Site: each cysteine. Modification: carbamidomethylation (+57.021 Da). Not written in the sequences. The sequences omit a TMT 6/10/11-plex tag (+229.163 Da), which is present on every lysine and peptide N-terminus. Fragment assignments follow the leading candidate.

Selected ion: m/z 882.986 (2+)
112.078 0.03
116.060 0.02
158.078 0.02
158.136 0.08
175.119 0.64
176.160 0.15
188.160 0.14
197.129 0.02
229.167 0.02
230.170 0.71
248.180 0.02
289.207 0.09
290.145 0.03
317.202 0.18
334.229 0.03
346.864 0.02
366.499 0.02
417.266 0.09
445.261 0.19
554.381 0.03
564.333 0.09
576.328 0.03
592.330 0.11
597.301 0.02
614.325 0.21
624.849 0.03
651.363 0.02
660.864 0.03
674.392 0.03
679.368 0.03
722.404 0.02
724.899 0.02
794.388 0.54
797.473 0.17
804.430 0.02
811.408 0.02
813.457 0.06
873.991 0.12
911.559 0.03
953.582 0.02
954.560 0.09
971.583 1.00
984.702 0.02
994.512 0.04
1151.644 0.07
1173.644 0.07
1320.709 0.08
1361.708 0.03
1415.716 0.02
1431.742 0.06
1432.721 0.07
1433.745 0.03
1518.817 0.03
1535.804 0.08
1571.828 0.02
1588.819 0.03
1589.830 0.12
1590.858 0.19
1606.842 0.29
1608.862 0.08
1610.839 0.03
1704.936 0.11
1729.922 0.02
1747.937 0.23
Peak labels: y1+ at 175.12 | int(PV) at 197.13 | tag ion at 230.17 | a1+ at 289.21 | y2+ at 290.15 | b1+ at 317.20 | a2+ at 417.27 | b2+ at 445.26 | a3+ at 564.33 | b6++ at 576.33 | b3+ at 592.33 | y5-NH3+ at 597.30 | y5+ at 614.33 | b7++ at 624.85 | a4+ at 651.36 | y9++ at 660.86 | b8++ at 674.39 | b4+ at 679.37 | b5+ at 794.39 | precursor-H2O++ at 873.99 | y6-H2O+ at 953.58 | y6-NH3+ at 954.56 | y6+ at 971.58 | b6+ at 1151.64 | y8+ at 1173.64 | y9+ at 1320.71 | y10-NH3+ at 1431.74 | b10+ at 1590.86
Interpretation: SQFSDKPVQDR (firm, 99%)
PTMs: only the fixed ones | Monoisotopic mass: 1763.9572 Da | Bonds covered: 10 of 10 | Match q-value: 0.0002 | Source protein: Chitinase domain-containing protein 1 (CHID1, Q9BWS9) | Protein's organism: Homo sapiens | Precursor neutral mass: 1763.957 Da

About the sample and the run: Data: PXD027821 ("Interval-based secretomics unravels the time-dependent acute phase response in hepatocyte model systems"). The sample material stems from Homo sapiens. Sample details: material: secretome (cell culture supernatant). Digest: trypsin. The experiment used Q Exactive as its mass spectrometer.